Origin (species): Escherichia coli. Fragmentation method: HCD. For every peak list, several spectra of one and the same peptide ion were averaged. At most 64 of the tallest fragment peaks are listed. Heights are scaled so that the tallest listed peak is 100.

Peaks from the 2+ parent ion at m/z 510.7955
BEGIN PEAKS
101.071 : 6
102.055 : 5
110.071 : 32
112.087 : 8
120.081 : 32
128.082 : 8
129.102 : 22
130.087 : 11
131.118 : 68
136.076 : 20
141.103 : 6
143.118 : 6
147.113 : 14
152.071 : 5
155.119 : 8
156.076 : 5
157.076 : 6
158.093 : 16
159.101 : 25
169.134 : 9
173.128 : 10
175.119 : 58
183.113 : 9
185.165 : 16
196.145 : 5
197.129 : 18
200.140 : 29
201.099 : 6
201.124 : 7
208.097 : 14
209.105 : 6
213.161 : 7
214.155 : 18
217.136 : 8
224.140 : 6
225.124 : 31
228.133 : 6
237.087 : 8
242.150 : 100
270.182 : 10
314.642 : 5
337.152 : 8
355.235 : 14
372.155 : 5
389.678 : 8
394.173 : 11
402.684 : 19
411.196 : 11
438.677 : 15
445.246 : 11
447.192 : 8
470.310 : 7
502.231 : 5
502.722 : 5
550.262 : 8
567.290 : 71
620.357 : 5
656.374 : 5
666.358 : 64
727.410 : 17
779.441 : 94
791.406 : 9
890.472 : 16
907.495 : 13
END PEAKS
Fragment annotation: 242.150 is b2; 779.441 is y7; 567.290 is y5; 666.358 is y6; 175.119 is y1; 225.124 is b2-NH3; 136.076 is imm(Y); 214.155 is a2; 185.165 is internal LV-CO; 890.472 is y8-NH3; 158.093 is y1-NH3; 355.235 is b3; 907.495 is y8; 411.196 is y3; 394.173 is y3-NH3; 270.182 is internal LVG; 112.087 is imm(R-NH3); 237.087 is internal GY[Oxidation]; 550.262 is y5-NH3; 337.152 is y2-NH3; 213.161 is internal LV; 224.140 is b2-H2O; 101.071 is imm(Q)
Sequence: LQLVGVGY[Oxidation]R
Estimated confidence: near certain
Mods: oxidation on Y8 | Molecular formula: C46H77N13O13 | Protein's organism: Escherichia coli